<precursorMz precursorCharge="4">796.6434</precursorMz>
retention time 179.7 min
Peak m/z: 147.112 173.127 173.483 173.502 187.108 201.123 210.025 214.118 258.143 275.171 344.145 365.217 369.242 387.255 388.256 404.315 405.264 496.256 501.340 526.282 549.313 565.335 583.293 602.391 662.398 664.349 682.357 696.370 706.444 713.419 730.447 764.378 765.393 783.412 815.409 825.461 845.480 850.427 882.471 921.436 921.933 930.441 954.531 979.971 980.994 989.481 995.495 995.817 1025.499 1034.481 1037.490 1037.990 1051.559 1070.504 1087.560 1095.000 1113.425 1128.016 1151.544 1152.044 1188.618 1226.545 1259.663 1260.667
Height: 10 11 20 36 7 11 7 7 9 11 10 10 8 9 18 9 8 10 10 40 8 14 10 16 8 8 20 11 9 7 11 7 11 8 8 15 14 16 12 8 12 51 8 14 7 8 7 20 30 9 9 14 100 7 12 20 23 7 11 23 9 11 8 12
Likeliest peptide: LSPPGIMSVLDDVC[Carbamidomethyl]ATMHATGGGADQTLLQK
Confidence in the match: near certain
Modified residues: carbamidomethylation on C14; Molecular formula: C134H223N37O46S3; Calculated mass: 3182.5410 Da; Mass error: +1.1 ppm; Share of listed intensity explained: 51%; Observed mass: 3182.544 Da
Identified fragments:
y1: 147.112
a2: 173.127
SV internal: 187.108
b2: 201.123
y2-NH3: 258.143
y2: 275.171
LDD internal: 344.145
PPGI internal: 365.217
y3: 388.256
PPGIM internal: 496.256
y4: 501.340
b6: 565.335
PPGIMS internal: 583.293
y5: 602.391
b7: 696.370
y6-NH3: 713.419
y6: 730.447
y15^2: 764.378
b8-H2O: 765.393
b8: 783.412
y7: 845.480
y17^2: 850.427
b9: 882.471
y18-H2O^2: 921.436
y18-NH3^2: 921.933
y18^2: 930.441
y19^2: 979.971
b19-H2O^2: 989.481
y20^2: 1037.490
y20^2+i: 1037.990
y11: 1087.560
y21^2: 1095.000
y22^2: 1151.544
y22^2+i: 1152.044
y12: 1188.618
y13: 1259.663
y13+i: 1260.667
Probable second peptide in the scan: VFIM[Oxidation]DSC[Carbamidomethyl]DELIPEYLNFIR (3+, m/z 797.39): y4 549.313, y5 662.398, y6 825.461, y8 1051.559, b9 1113.425

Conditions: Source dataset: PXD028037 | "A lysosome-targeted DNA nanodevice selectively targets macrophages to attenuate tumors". Organism of origin: Mus musculus. Digestion: trypsin. MS2 spectra: HCD, acquired on Orbitrap Fusion Lumos.